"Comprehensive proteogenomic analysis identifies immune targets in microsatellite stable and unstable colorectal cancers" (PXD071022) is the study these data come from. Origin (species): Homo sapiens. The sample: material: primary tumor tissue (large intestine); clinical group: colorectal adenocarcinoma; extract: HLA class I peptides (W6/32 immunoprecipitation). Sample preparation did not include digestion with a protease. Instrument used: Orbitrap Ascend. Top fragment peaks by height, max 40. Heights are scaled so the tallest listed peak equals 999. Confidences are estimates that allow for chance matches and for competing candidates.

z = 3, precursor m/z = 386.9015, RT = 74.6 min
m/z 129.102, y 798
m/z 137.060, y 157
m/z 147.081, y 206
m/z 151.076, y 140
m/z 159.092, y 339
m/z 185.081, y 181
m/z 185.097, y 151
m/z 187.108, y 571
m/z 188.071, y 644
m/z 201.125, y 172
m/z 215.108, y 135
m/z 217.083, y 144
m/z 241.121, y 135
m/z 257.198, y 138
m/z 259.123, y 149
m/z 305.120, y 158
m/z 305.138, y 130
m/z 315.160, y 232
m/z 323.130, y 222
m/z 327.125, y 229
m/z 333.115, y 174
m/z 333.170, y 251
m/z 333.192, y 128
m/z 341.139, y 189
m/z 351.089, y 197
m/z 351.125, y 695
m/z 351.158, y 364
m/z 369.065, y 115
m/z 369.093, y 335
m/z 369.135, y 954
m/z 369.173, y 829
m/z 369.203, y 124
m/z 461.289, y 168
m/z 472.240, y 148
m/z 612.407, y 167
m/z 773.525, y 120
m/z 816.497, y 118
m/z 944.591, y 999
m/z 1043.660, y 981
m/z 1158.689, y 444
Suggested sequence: DVKELIKKW
Confidence: near certain, 99%
Modifications: none; Chemical formula: C55H91N13O14; Mass error: +1.6 ppm; Intensity explained: 31%; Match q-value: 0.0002; Source protein: C-X-C motif chemokine 9 (CXCL9, Q07325); Location: 81-89; Neutral mass: 1157.683 Da; Order taken from the database: K8-W9
Marked peaks:
m/z 333.19: y2
m/z 461.29: y3
m/z 816.50: y6
m/z 944.59: y7
m/z 1043.66: y8
m/z 472.24: b4
m/z 187.11: a2
m/z 1158.69: p
m/z 159.09: imm(W)